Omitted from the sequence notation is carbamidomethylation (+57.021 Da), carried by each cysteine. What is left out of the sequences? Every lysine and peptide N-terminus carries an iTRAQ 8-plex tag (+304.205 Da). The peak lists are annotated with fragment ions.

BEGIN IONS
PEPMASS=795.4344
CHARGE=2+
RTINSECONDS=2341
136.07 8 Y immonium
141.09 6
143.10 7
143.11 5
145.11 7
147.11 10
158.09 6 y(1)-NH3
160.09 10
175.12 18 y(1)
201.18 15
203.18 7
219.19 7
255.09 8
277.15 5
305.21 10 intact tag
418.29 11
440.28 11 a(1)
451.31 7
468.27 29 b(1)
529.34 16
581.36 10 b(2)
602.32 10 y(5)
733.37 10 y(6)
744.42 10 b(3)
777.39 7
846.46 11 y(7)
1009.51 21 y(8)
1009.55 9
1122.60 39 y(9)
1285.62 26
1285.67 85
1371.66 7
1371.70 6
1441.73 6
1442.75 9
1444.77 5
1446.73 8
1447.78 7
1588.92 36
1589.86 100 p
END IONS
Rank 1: YIYIMGIQER
Posterior probability: 99%
Molecular formula: C66[13C]7H116N17[15N]O19S | Calculated mass: 1588.8590 Da | Cleavages seen: 6 of 9 | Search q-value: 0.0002 | Precursor neutral mass: 1588.854 Da

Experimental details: Origin (species): Mus musculus. Sample conditions: material: cultured fibroblast cells; time: 24 h treatment; medium: DMEM with 10% fetal bovine serum; mixed in run: normal NIH-3T3 and Ras-transformed NIH-3T3 cells treated with vehicle (DMSO), geldanamycin, PU-H71 or pochoxime A. Digestion: trypsin. The peptides were measured on TripleTOF 5600.